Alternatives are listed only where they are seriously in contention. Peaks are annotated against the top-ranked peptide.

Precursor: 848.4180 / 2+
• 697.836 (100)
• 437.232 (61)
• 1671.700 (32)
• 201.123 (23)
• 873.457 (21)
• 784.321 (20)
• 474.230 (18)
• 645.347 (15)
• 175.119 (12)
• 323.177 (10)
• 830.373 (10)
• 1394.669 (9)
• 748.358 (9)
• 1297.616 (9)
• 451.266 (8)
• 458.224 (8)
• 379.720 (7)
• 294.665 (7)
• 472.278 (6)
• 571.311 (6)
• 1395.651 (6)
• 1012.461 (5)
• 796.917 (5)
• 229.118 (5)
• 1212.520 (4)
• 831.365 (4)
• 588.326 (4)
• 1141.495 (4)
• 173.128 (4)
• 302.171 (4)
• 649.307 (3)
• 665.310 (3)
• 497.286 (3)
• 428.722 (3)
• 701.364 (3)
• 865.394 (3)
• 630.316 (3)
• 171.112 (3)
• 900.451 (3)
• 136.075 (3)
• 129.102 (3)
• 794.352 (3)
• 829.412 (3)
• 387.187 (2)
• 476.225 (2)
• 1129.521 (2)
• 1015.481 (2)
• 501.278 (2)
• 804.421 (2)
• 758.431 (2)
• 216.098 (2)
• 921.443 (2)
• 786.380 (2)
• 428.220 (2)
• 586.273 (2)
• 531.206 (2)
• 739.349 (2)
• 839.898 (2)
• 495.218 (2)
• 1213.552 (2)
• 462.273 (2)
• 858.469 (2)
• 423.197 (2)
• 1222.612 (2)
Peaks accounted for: 175.119 is y1 +R; 474.230 is y4 +PSD; 630.316 is y6 +GV; 701.364 is y7 +A; 829.412 is y8 +Q; 900.451 is y9 +A; 1015.481 is y10 +D; 1129.521 is y11 +N; 1297.616 is y13 +PA; 649.307 is y13++; 1394.669 is y14 +P; 697.836 is y14++; 748.358 is y15++ +T; 201.123 is b2 +SL; 302.171 is b3 +T; 1222.612 is b13; 739.349 is y15-H2O++; 173.128 is a2; 839.898 is p-NH3++; 495.218 is internal-PPAND
Best match: SLTPPANDAQAGVPSDR
Assignment confidence: 0.99
Mods: none
Formula: C70H114N22O27
Theoretical neutral mass: 1694.8224 Da
Precursor mass error: -0.5 ppm
Explained intensity: 41%
Bond coverage: 11 of 16
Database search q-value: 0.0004
Precursor neutral mass: 1694.821 Da
Order not fixed by the main ion series: S1-L2, P5-A6, G12-V13, P14-D16

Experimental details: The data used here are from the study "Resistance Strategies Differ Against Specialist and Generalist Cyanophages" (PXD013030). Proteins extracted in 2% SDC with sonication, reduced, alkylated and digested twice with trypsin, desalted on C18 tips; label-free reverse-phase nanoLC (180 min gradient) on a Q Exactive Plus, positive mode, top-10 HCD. Sample details: organism: Synechococcus; treatment: cyanophage infection. Proteins were subjected to digestion with trypsin. MS/MS fragmentation: HCD.